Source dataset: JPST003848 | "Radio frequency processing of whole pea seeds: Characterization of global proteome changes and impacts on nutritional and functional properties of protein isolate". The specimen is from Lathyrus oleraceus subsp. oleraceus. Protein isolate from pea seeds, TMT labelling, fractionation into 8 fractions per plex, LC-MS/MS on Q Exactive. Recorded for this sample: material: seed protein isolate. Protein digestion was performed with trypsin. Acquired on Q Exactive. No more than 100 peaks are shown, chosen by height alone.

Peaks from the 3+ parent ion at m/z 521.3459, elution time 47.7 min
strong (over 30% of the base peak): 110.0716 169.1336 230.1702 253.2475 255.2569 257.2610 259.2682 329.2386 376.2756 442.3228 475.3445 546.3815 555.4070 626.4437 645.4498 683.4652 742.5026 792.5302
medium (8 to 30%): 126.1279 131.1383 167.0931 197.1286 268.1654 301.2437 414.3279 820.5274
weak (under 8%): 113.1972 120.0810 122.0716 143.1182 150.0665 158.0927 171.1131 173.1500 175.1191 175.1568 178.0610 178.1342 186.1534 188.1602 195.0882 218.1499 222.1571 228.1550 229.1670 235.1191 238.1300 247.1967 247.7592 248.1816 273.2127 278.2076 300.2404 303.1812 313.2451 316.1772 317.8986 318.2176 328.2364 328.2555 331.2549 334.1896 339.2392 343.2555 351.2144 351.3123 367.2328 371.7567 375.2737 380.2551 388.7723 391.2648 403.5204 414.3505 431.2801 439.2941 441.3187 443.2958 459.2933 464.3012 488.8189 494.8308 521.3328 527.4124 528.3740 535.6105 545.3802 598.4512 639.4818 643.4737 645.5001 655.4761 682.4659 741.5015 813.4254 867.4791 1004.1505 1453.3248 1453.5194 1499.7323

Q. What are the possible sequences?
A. [TMT6plex]-VILAGHPVAVK[TMT6plex]
Match confidence: 99%

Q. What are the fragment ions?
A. 376.2756 (y1), 475.3445 (y2), 546.3815 (y3), 645.4498 (y4), 742.5026 (y5), 371.7567 (y5^2+), 329.2386 (b1), 442.3228 (b2), 555.4070 (b3), 626.4437 (b4), 683.4652 (b5), 820.5274 (b6), 459.2933 (b7^2+), 528.3740 (y3-H2O), 301.2437 (a1), 414.3279 (a2), 527.4124 (a3), 598.4512 (a4), 792.5302 (a6), 143.1182 (VA-CO internal), 167.0931 (GH-CO internal), 169.1336 (PV-CO internal), 171.1131 (VA internal), 195.0882 (GH internal), 197.1286 (PV internal), 235.1191 (HP internal), 268.1654 (PVA internal), 334.1896 (HPV internal), 367.2328 (PVAV internal), 110.0716 (imm H), 230.1702 (tag ion), 126.1279 (reporter), 131.1383 (reporter)

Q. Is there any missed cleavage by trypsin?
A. No, none.

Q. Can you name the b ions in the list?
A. b1, b2, b3, b4, b5, b6 and b7.

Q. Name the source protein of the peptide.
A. Cupin type-1 domain-containing protein (KIW84_055578, A0A9D4WW22, Pisum sativum), residues 366 to 376.

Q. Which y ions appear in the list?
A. y1, y2, y3, y4 and y5.